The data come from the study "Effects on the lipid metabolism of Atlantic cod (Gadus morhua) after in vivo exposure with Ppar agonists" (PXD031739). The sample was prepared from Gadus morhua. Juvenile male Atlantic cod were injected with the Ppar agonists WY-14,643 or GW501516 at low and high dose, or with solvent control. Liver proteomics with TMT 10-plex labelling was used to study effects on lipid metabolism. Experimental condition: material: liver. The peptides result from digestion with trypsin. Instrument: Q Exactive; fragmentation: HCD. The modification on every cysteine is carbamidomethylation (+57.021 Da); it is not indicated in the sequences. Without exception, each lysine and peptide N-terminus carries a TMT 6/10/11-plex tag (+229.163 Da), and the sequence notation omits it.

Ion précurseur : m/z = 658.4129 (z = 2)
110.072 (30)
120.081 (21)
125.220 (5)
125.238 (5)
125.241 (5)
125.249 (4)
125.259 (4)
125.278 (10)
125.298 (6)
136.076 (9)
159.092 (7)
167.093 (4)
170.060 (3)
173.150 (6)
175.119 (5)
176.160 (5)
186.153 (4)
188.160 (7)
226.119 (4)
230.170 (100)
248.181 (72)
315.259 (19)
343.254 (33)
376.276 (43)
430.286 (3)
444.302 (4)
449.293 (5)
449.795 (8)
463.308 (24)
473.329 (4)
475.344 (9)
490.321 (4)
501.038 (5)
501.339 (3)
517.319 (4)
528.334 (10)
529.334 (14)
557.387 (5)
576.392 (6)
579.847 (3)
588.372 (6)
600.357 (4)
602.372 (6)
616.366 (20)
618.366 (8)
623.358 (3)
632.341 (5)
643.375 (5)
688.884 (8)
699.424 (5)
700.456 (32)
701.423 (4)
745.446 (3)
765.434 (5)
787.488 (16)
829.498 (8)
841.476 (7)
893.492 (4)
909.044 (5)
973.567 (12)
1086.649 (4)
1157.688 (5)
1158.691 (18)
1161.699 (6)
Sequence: LWSPQVK [probable, 95%]
Mods: only the fixed ones; Molecular formula: C57[13C]8H104N12[15N]2O14; Calculated mass: 1314.8066 Da; Intensity explained: 44%; Bonds covered: 5 of 6; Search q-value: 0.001; Organism: Gadus morhua; Precursor neutral mass: 1314.811 Da
Assigned peaks: y1 at 376.28, y2 at 475.34, y4 at 700.46, y5 at 787.49, y6 at 973.57, b1 at 343.25, b2 at 529.33, b3 at 616.37, b5 at 841.48, a1 at 315.26, a2 at 501.34, a3 at 588.37, imm(W) at 159.09, tag ion at 230.17